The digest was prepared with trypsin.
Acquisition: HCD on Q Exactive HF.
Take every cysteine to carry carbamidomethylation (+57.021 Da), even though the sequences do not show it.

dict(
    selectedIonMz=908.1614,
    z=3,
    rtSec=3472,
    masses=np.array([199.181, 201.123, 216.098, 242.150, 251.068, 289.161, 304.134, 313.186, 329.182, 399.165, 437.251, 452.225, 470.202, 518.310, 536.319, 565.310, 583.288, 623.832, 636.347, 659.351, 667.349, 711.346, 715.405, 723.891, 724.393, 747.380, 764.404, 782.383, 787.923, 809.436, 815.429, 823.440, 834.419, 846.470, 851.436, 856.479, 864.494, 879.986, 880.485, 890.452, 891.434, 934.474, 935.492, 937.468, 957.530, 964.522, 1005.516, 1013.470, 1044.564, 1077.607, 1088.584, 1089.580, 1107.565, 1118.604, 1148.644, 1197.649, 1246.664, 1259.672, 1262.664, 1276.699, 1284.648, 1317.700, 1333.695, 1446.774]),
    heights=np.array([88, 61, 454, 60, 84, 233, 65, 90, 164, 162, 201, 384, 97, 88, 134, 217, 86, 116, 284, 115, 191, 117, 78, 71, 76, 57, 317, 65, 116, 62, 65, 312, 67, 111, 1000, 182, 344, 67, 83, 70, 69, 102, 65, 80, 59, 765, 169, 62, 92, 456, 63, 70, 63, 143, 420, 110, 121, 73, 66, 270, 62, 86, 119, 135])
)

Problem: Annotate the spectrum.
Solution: y3 = 289.161; y4 = 452.225; y5 = 565.310; y6 = 636.347; y7 = 764.404; y8 = 851.436; y9 = 964.522; y10 = 1077.607; y11 = 1148.644; y12 = 1276.699; y22(2+) = 1197.649; b2 = 216.098; b3 = 329.182; b8 = 864.494; b11 = 1262.664; b12 = 1333.695; b12(2+) = 667.349; b13 = 1446.774; b13(2+) = 723.891; b14(2+) = 787.923; b15(2+) = 823.440; b16(2+) = 879.986; y7-NH3 = 747.380; y8-NH3 = 834.419; y12-NH3 = 1259.672; int. LS = 201.123; int. LQ = 242.150; int. ALQ = 313.186; int. PWD = 399.165; int. PPNK = 437.251; int. PWDA = 470.202; int. PPNKV = 536.319; int. PWDAL = 583.288; int. PWDALQ = 711.346; b13(2+)+i = 724.393; b16(2+)+i = 880.485

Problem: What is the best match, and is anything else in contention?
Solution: TNLPPNKVPWDALQALLSQAIYGGR - very high

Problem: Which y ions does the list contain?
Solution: y3, y4, y5, y6, y7, y8, y9, y10, y11, y12 and y22.

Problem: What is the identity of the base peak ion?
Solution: What appears at m/z 851.436 is y8, namely the last 8 residues (SQAIYGGR), charge 1+.

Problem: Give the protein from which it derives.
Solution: Dynein heavy chain, cytoplasmic (pdam_00012965, A0A3M6TRH7, Pocillopora damicornis), residues 4180 to 4204; the same sequence is also encoded elsewhere (other genes: 1).